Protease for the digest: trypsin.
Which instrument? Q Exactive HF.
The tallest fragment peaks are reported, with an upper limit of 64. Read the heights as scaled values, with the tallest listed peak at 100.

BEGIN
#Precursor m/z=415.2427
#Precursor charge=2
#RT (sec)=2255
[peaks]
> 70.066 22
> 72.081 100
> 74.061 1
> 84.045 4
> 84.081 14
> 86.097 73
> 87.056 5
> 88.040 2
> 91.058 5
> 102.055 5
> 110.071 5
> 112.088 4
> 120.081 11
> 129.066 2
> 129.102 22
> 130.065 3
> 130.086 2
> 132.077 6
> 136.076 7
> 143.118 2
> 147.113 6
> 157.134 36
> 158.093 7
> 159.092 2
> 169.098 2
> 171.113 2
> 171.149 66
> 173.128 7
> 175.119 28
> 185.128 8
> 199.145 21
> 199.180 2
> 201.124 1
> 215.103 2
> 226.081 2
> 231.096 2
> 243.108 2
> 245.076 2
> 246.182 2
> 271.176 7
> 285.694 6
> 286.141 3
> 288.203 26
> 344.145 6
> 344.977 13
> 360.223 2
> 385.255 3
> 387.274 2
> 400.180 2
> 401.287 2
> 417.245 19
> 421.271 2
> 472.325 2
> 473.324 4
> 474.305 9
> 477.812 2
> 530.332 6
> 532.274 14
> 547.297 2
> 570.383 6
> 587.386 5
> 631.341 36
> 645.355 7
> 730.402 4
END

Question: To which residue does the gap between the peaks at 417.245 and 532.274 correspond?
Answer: With a residue mass of 115.027, aspartate (D) matches the gap of 115.029.

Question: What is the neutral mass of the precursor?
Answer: 828.471 Da, calculated as (m/z − 1.00728) × 2.

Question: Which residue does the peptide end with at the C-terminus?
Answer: Arginine, R.

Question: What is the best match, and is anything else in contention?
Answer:
- VVVDELR, probability 0.99

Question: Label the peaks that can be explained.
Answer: V immonium = 72.08 | L/I immonium = 86.10 | a(2) = 171.15 | y(5) = 631.34 | y(1) = 175.12 | y(2) = 288.20 | b(2) = 199.15 | y(3) = 417.25 | y(4) = 532.27 | y(2)-17 = 271.18 | y(1)-17 = 158.09 | internal VDE = 344.15 | E immonium = 102.06 | R-17 immonium = 112.09 | E-18 immonium = 84.05 | y(6) = 730.40 | internal VD = 215.10 | internal DE = 245.08 | D immonium = 88.04

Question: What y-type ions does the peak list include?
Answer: y1, y2, y3, y4, y5 and y6.

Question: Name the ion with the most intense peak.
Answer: It is V immonium at m/z 72.081: the immonium ion of valine.

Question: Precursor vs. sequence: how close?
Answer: Expected m/z 415.2425; deviation +0.4 ppm.

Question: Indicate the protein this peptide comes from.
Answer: Small ribosomal subunit protein RACK1 (DPMN_025472, A0A9D4LPD0), residues 261 to 267; it is shared, with other genes numbering 1.